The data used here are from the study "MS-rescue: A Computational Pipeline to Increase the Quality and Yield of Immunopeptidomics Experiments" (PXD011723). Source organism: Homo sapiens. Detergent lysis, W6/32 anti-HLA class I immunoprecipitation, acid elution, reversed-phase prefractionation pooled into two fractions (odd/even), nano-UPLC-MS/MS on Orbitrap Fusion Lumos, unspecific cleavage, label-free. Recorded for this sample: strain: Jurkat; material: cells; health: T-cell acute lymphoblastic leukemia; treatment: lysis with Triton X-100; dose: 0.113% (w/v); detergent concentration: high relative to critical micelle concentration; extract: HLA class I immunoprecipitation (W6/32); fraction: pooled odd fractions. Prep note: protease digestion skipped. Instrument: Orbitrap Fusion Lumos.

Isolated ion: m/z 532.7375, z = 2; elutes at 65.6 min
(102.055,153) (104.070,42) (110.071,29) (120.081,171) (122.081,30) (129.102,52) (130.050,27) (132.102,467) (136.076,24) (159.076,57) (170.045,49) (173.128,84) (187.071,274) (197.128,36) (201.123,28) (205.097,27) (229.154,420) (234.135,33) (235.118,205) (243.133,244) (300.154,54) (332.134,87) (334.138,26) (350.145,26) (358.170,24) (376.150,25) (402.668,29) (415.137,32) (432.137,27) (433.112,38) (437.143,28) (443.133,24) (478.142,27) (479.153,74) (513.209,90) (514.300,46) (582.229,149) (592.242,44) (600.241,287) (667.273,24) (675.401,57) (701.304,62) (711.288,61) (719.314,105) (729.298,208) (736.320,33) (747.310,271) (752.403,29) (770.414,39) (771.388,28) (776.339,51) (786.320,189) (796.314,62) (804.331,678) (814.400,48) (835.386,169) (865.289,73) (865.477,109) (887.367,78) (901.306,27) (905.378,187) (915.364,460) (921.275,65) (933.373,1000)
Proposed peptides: {"HPDYSFGEL": 0.99}
Mods: none | Error: -0.6 ppm | Share of listed intensity explained: 73% | Bond coverage: 7 of 8 | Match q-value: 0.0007 | Source protein: Protein polybromo-1 (PBRM1, Q86U86) | Protein positions: 1401-1409 | Precursor neutral mass: 1063.460 Da | Stretches of unproven order: H1-P2
Fragment assignments:
- 102.055: Imm-E
- 110.071: Imm-H
- 120.081: Imm-F
- 132.102: y1
- 136.076: Imm-Y
- 159.076: internal GE-28
- 187.071: internal GE
- 205.097: internal FG
- 235.118: b2
- 243.133: y2-18
- 300.154: y3-18
- 332.134: b3-18
- 334.138: internal FGE
- 350.145: b3
- 376.150: internal PDY
- 402.668: b7^2
- 513.209: b4
- 582.229: b5-18
- 600.241: b5
- 667.273: internal PDYSFG
- 719.314: a6
- 729.298: b6-18
- 747.310: b6
- 776.339: a7
- 786.320: b7-18
- 804.331: b7
- 905.378: a8
- 915.364: b8-18
- 933.373: b8